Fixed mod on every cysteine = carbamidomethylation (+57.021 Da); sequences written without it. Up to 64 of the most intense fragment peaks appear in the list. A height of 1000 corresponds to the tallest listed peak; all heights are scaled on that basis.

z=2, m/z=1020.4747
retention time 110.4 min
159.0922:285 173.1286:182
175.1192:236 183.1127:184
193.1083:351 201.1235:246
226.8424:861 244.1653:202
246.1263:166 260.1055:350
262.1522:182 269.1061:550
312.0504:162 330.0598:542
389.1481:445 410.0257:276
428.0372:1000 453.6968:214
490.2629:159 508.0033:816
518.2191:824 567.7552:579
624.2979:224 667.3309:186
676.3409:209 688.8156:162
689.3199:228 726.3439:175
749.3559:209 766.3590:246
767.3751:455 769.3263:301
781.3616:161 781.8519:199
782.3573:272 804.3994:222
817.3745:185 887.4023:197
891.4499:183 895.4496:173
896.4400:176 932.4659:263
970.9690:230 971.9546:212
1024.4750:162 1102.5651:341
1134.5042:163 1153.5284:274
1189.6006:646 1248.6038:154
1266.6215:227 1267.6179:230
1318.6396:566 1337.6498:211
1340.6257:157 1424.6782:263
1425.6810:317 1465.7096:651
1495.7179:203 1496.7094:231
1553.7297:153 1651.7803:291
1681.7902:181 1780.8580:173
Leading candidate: MQEWFESGLQQWDISR
Conf.: confident, 99%
Runners-up: none found
Modifications: none
Molecular formula: C91H130N24O28S
Mass error: +6.9 ppm
Share of listed intensity explained: 25%
Cleavages seen: 12 of 15
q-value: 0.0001
Protein: Methionine--tRNA ligase (metG, Q8X7E7)
Taxon: Escherichia coli
Measured neutral mass: 2038.935 Da
Peak assignments: 159.0922 imm. W, 175.1192 y1, 260.1055 b2, 262.1522 y2, 389.1481 b3, 490.2629 y4, 676.3409 y5, 804.3994 y6, 932.4659 y7, 1102.5651 y9, 1189.6006 y10, 1318.6396 y11, 1465.7096 y12, 1651.7803 y13

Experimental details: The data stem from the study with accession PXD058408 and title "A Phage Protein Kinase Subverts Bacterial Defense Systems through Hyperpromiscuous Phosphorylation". The sample is from Escherichia coli. The sample: material: cells. The proteins were cleaved with trypsin. Fragmentation used: HCD.